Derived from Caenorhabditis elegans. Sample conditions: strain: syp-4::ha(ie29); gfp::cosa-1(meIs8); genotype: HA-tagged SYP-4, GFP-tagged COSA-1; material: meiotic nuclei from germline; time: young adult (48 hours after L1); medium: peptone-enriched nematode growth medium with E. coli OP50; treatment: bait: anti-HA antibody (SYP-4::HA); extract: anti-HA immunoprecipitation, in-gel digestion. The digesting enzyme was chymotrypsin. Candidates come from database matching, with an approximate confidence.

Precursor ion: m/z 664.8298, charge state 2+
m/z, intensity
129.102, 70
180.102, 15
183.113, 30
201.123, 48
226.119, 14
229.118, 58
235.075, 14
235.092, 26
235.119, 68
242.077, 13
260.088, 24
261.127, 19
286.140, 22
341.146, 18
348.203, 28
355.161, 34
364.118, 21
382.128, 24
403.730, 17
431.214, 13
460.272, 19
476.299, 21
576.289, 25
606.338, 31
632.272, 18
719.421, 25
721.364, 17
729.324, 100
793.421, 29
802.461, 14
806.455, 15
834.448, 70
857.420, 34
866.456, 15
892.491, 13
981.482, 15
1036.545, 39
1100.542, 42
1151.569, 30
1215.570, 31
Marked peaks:
m/z 235.092: y2 +SE
m/z 382.128: y3 +M[Oxidation]
m/z 632.272: y5 +HL
m/z 729.324: y6 +P
m/z 857.420: y7 +K
m/z 1100.542: y10 +GSV
m/z 1215.570: y11 +D
m/z 229.118: b2 +LD
m/z 286.140: b3 +G
m/z 834.448: b8
m/z 364.118: y3-H2O
m/z 431.214: y4-CH4SO
m/z 793.421: y7-CH4SO
m/z 892.491: y8-CH4SO
m/z 1036.545: y10-CH4SO
m/z 1151.569: y11-CH4SO
m/z 355.161: b4-H2O
m/z 201.123: a2
m/z 806.455: a8
m/z 235.075: internal M[Oxidation]S
m/z 235.119: internal PH
m/z 242.077: internal DGS-H2O
m/z 260.088: internal DGS
m/z 261.127: internal LM[Oxidation]
m/z 348.203: internal PHL
m/z 476.299: internal KPHL
Ranked matches:
1. LDGSVKPHLM[Oxidation]SE [near certain, 99%]
Modifications: oxidation on M10
Elemental formula: C56H93N15O20S
Calculated mass: 1327.6442 Da
Precursor mass error: +0.6 ppm
Explained intensity: 72%
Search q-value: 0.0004
Protein match: Protein disulfide-isomerase 2 (pdi-2, Q17770)
Position in protein: 343-354